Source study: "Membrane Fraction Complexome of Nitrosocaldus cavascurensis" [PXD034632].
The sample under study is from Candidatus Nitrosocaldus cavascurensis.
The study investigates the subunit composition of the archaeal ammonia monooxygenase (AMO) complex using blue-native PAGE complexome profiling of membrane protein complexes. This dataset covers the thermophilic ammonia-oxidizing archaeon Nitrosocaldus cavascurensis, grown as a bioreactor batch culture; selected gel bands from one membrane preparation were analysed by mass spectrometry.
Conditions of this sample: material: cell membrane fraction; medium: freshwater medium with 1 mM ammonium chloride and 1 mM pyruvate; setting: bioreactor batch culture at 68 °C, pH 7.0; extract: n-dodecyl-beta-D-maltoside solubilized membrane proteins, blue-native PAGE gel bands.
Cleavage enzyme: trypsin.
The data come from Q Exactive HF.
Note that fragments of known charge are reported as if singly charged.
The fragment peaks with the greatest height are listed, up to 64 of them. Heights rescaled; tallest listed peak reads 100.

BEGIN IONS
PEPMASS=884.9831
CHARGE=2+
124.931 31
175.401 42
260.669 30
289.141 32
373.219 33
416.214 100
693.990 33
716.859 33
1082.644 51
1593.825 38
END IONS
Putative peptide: EVEDLTPLEIQELLK, tentative
Precursor neutral mass: 1767.952 Da
Fragment annotation: y9 (1082.644)